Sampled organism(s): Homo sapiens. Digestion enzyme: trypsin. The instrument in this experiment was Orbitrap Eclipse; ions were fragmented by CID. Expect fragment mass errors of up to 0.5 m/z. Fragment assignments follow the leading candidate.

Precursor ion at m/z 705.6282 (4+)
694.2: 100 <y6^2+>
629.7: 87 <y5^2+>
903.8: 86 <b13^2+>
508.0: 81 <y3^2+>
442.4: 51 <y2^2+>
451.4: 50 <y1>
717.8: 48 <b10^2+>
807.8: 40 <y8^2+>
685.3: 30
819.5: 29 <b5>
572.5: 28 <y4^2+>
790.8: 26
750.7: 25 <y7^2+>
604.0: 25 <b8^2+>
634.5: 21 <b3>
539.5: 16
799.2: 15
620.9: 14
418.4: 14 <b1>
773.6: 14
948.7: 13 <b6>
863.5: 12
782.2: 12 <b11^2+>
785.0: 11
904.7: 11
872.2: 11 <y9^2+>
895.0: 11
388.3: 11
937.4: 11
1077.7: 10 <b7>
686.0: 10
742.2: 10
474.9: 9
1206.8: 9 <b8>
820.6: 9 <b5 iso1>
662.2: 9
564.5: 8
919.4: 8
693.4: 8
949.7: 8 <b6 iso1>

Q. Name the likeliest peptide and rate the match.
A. [+304.2071]-LSEGQEEENLENEMK[+304.2071]K[+304.2071] (99%)